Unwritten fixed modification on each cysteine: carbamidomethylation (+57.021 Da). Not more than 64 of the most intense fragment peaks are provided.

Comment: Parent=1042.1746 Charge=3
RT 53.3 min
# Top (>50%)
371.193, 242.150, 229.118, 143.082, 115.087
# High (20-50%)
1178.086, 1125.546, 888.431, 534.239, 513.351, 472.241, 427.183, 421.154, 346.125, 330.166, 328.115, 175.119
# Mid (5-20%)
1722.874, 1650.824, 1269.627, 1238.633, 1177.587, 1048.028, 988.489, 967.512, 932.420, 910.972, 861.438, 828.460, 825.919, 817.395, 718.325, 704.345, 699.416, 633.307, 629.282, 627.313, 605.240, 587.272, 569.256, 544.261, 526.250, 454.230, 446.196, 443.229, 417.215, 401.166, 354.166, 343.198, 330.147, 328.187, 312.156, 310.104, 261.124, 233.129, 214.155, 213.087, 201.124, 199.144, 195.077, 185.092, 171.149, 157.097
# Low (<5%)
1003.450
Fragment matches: a1 (115.09); b1 (143.08); int PS-CO (157.10); y1 (175.12); int PS (185.09); int TV (201.12); int DP (213.09); a2 (214.16); int VE (229.12); int PY-CO (233.13); b2 (242.15); int PY (261.12); int VET-H2O (312.16); int ETD-H2O (328.12); int VET (330.17); a3 (343.20); int ETD (346.13); b3 (371.19); int TDPS (401.17); int PYC (421.15); b4-H2O (454.23); b4 (472.24); y4 (513.35); int PYCI (534.24); b5-H2O (569.26); b5 (587.27); int PSPYC (605.24); int PYCIV (633.31); y6 (699.42); int PYCIVA (704.35); int PSPYCI (718.33); y14++ (825.92); y7 (828.46); y15++ (861.44); y16++ (910.97); y17++ (967.51); y8 (988.49); y9 (1125.55); y20++ (1177.59); y20++ iso1 (1178.09); y10 (1238.63); y22++ (1269.63); y14 (1650.82)
Sequence: (carb)-VVETDPSPYCIVAPDTVIHCEGEPIKR, very strong, 99%
Elemental formula: C135H214N36O45S2 | Calculated mass: 3123.5005 Da | Explained intensity: 82% | Backbone bonds with an ion: 17 of 26 | Protein: Transitional endoplasmic reticulum ATPase (VCP, P55072) | Residues the ladder does not order: P6-S7, P8-C10, P14-V17, G22-E23, P24-K26

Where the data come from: Source species: Homo sapiens. Conditions of this sample: clinical group: histologically normal; time: adult; material: CD4+ T cells; extract: basic reversed-phase peptide fractionation; method: basic reversed-phase fractionation, LTQ Orbitrap Velos; fraction: 05. Protease for the digest: trypsin. Precursor fragmentation: HCD.